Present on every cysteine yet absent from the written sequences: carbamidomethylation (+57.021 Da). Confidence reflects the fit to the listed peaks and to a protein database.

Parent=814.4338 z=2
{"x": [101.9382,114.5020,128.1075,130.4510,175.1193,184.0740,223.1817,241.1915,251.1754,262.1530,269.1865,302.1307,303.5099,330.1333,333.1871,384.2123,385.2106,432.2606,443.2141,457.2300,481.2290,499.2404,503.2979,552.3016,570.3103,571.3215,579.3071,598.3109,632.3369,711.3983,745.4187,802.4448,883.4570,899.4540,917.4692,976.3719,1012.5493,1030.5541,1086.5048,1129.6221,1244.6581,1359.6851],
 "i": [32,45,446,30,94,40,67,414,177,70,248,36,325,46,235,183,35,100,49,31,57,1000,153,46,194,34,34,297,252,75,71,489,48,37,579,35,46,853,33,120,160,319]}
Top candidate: [Acetyl]-LLDDVLDGIEAVASR (confidence 0.85); alternatively other (confidence 0.15)
Mods: acetylation on the N-terminus | Monoisotopic mass: 1626.8465 Da | Mass error: +4.0 ppm | Explained intensity: 89% | Bonds covered: 13 of 14 | Neutral mass: 1626.853 Da
Ions assigned: b4 (499.2404), y10 (1030.5541), y9 (917.4692), y8 (802.4448), a1 (128.1075), a2 (241.1915), y13 (1359.6851), b5 (598.3109), y6 (632.3369), b2 (269.1865), y3 (333.1871), a5 (570.3103), b3 (384.2123), b2-H2O (251.1754), y12 (1244.6581), y5 (503.2979), y11 (1129.6221), y4 (432.2606), y1 (175.1193), b6 (711.3983), y7 (745.4187), y2 (262.1530), b4-H2O (481.2290), internal-LDDV (443.2141), b8 (883.4570), y10-H2O (1012.5493), y9-H2O (899.4540), internal-VLDG (385.2106)

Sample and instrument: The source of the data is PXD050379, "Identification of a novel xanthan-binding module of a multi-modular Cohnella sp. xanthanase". Sample organism: Cohnella sp. Conditions of this sample: strain: 56 VKM B-36720; genome: JAZDQE000000000; material: culture supernatant (secretome); extract: in-gel tryptic digest. Digestion was done with trypsin. The peptide ions were fragmented by HCD; the mass spectrometer was Q Exactive HF.